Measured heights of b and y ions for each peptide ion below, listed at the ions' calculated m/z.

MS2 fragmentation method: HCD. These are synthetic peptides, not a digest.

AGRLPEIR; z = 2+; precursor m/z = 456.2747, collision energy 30
129.066 4 b2
175.119 31 y1
248.156 2 b5++
257.653 2 y4++
285.167 15 b3
288.203 99 y2
312.677 2 b6++
392.245 2 y6++
398.251 7 b4
417.246 2 y3
495.304 2 b5
514.298 36 y4
624.346 100 b6
627.382 19 y5
737.430 13 b7

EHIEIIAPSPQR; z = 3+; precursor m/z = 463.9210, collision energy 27
175.119 4 y1
200.619 3 y3++
267.109 7 b2
292.661 47 y5++
328.180 6 y6++
368.205 4 b6++
380.193 8 b3
400.230 29 y3
487.262 19 y4
509.235 22 b4
584.315 100 y5
622.320 63 b5
655.352 18 y6
735.404 29 b6
806.441 10 b7

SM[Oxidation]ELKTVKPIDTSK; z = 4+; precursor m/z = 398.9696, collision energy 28
147.113 33 y1
168.100 3 y3++
234.145 24 y2
235.075 31 b2
330.194 5 y9+++
330.682 66 y6++
335.193 41 y3
364.117 36 b3
372.892 13 y10+++
394.729 44 y7++
410.587 13 y11+++
420.229 7 b11+++
444.263 9 y8++
450.219 61 y4
453.601 15 y12+++
477.201 6 b4
494.787 44 y9++
502.613 44 y13+++
558.835 12 y10++
563.304 14 y5
615.377 7 y11++
629.839 4 b11++
660.356 100 y6
706.344 4 b6
788.451 13 y7

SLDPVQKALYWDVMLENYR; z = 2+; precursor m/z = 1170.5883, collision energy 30
175.119 17 y1
201.123 9 b2
316.150 30 b3
338.182 6 y2
413.203 30 b4
452.225 30 y3
512.271 28 b5
581.268 20 y4
640.330 35 b6
694.352 31 y5
768.425 6 b7
825.392 31 y6
839.462 44 b8
850.927 11 y13++
914.956 15 y14++
924.461 63 y7
952.546 28 b9
1013.017 100 y16++
1039.488 48 y8
1070.530 11 y17++
1115.609 17 b10
1225.567 98 y9
1388.630 93 y10
1501.714 61 y11
1572.752 89 y12
1700.846 28 y13
1828.905 6 y14

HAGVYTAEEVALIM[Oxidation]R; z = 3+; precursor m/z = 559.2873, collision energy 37
175.119 46 y1
209.103 41 b2
218.123 2 y3++
266.125 19 b3
274.665 6 y4++
315.156 4 b6++
322.154 20 y2
350.674 2 b7++
365.193 61 b4
415.196 7 b8++
435.238 65 y3
479.717 4 b9++
524.279 2 y9++
528.257 43 b5
529.251 13 b10++
548.323 57 y4
619.360 100 y5
629.304 43 b6
700.341 65 b7
718.428 33 y6
829.384 67 b8
847.471 19 y7
958.427 80 b9
976.513 7 y8
1057.495 7 b10
1128.532 7 b11

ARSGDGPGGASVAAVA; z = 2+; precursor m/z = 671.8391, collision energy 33
189.123 46 y2
228.146 5 b2
260.160 4 y3
331.198 2 y4
349.664 2 b8++
378.175 14 b9++
413.694 35 b10++
457.210 47 b11++
487.226 36 b5
506.744 65 b12++
542.263 100 b13++
544.247 7 b6
577.781 31 b14++
627.315 2 b15++
698.322 9 b8
755.343 14 b9
826.380 27 b10
913.412 42 b11
1012.481 28 b12
1083.518 33 b13
1154.555 95 b14

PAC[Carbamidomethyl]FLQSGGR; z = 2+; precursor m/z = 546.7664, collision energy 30
169.097 41 b2
175.119 4 y1
232.140 2 y2
289.162 8 y3
329.128 45 b3
376.194 27 y4
462.721 10 y8++
476.196 15 b4
498.240 2 y9++
504.252 43 y5
589.280 7 b5
617.337 55 y6
717.339 2 b6
764.405 63 y7
924.436 100 y8
995.473 66 y9

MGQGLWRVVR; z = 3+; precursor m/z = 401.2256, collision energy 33
175.119 19 y1
189.069 3 b2
265.182 1 y4++
274.187 2 y2
358.222 4 y5++
373.256 5 y3
414.764 2 y6++
443.275 18 y7++
507.304 14 y8++
535.815 100 y9++